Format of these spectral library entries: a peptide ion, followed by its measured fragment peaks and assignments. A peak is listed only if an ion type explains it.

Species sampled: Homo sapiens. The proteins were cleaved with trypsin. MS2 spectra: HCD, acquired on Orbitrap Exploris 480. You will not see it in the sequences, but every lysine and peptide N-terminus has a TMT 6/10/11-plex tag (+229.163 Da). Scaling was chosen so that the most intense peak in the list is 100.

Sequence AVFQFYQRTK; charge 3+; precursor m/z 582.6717
120.080 / 50.1 imm. F
136.075 / 31.1 imm. Y
230.169 / 100.0 whole tag
273.211 / 10.2 a1
301.206 / 17.9 b1
376.274 / 25.8 y1
400.274 / 13.3 b2
477.321 / 16.7 y2
547.342 / 19.8 b3
600.337 / 6.2 y7(2+)
616.396 / 11.7 y3-17
635.348 / 6.3 b8(2+)
673.872 / 10.9 y8(2+)
675.400 / 26.0 b4
723.408 / 15.7 y9(2+)
744.454 / 11.9 y4-17
822.469 / 15.2 b5
907.520 / 9.9 y5-17
Reliability: 99%

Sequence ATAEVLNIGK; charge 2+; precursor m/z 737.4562
230.170 / 100.0 whole tag
273.212 / 16.0 a1
301.207 / 23.1 b1
302.134 / 3.9 int TAE
374.260 / 5.1 a2
376.275 / 20.4 y1
402.254 / 13.8 b2
433.297 / 38.8 y2
445.297 / 4.3 a3
473.291 / 13.2 b3
529.350 / 46.1 y3-17
546.381 / 16.6 y3
574.340 / 8.7 a4
602.334 / 48.6 b4
643.398 / 3.9 y4-17
660.425 / 24.4 y4
673.409 / 5.9 a5
701.402 / 37.5 b5
728.449 / 9.4 prec-18(2+)
728.942 / 14.1 prec-17(2+)
773.507 / 27.5 y5
814.486 / 27.4 b6
872.576 / 16.8 y6
928.529 / 32.2 b7
1001.616 / 8.9 y7
1041.613 / 14.7 b8
1072.655 / 9.0 y8
1098.643 / 5.5 b9
1173.703 / 14.5 y9
Reliability: 99%